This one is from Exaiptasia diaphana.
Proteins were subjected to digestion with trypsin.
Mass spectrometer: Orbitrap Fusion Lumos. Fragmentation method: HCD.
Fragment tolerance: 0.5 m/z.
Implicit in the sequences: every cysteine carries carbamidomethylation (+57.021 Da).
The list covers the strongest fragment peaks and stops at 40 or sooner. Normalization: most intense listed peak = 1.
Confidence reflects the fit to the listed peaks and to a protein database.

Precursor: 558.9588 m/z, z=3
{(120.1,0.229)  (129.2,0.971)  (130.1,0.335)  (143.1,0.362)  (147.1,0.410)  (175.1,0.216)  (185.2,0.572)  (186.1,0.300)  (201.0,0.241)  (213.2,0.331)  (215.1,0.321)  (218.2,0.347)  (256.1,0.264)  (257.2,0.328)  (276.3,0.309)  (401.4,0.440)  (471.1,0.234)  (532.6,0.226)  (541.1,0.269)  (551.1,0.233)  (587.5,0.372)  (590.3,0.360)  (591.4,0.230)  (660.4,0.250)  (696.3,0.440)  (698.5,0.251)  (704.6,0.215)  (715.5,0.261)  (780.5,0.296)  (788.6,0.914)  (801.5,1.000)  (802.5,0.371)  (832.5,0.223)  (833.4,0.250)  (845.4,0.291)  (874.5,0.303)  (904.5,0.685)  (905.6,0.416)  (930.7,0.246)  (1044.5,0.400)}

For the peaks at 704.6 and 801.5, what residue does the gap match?
The peaks are 96.9 apart, matching proline (P) with residue mass 97.1.

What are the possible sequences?
VGQAFKNEPNCVIAK
Match confidence: confident
Lower-ranked matches: nothing close

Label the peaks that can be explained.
{"147.1": "y1", "218.2": "y2", "590.3": "y5", "704.6": "y6", "801.5": "y7", "401.4": "y7^2+", "1044.5": "y9", "660.4": "y11^2+", "696.3": "y12^2+", "788.6": "y14^2+", "874.5": "b8", "257.2": "a3", "129.2": "a2 or y1-18", "120.1": "Imm-F", "802.5": "y7 M+1"}

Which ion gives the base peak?
The signal at m/z 801.5 is annotated y7: the last 7 residues (PNCVIAK), charge 1+.

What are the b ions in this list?
b8.